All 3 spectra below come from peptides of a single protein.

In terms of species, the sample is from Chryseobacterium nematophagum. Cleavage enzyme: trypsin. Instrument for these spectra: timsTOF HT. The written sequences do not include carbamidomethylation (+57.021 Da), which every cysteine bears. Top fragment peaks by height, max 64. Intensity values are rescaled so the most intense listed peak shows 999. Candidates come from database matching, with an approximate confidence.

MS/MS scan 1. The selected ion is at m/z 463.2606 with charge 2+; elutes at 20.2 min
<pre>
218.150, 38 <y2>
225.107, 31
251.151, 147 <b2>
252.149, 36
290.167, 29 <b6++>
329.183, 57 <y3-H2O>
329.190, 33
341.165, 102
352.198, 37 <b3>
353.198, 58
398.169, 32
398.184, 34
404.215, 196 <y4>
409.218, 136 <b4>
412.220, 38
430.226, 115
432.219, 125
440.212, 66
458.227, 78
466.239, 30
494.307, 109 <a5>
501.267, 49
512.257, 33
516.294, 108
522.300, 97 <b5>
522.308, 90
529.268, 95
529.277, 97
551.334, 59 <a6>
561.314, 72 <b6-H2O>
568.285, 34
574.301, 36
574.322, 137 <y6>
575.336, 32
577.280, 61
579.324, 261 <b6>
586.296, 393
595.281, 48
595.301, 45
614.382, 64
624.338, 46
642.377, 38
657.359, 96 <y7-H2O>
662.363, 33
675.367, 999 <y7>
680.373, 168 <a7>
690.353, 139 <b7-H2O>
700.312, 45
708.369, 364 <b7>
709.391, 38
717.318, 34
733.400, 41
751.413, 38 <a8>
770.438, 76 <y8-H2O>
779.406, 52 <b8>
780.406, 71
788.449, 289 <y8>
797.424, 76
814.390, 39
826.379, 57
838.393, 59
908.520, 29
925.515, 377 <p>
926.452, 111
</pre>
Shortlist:
- HLTGIGEAK (99%)

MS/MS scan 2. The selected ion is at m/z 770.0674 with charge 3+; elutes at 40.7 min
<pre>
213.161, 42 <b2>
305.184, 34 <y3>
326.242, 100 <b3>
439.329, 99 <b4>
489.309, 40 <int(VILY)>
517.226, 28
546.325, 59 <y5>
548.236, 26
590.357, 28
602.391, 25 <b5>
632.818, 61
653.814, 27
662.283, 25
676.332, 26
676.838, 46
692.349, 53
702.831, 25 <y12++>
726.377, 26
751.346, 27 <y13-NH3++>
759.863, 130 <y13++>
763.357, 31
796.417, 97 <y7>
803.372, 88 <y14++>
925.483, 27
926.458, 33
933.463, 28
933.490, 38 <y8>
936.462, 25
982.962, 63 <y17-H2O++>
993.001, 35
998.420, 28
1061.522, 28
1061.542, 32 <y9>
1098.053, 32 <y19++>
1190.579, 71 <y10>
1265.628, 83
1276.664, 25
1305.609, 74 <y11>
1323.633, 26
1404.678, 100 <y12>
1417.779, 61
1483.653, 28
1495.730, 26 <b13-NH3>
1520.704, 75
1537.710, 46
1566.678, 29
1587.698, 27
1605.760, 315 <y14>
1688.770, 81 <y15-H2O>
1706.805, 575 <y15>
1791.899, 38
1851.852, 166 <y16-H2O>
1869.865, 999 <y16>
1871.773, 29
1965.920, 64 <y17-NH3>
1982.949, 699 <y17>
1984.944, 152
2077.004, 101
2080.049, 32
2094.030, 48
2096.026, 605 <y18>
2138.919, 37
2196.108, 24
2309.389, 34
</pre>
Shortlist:
- LVILYTSNVDEQHSYIQSAK (99%)

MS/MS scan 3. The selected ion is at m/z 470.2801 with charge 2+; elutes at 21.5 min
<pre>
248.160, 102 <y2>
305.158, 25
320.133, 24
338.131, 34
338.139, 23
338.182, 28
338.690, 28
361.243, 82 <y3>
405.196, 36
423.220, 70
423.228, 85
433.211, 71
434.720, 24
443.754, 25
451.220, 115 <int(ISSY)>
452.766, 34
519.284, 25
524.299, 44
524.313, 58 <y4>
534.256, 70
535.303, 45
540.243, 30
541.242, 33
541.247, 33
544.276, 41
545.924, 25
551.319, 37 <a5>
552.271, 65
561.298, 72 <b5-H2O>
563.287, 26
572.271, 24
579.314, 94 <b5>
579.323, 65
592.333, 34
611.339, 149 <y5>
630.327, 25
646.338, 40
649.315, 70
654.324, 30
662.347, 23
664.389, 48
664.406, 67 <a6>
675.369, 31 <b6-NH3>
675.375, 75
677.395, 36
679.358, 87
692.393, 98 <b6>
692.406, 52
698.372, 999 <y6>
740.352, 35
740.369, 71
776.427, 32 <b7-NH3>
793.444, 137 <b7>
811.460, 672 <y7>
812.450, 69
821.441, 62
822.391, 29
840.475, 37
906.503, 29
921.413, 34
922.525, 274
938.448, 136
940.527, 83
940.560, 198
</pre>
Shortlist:
- KISSYITK (99%)

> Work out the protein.
Chaperone protein HtpG (htpG, A0A3M7TIL3).

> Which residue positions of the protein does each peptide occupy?
HLTGIGEAK (45-53), KISSYITK (350-357), LVILYTSNVDEQHSYIQSAK (433-452).

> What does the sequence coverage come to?
Sequence coverage: 37/630 residues, 6%.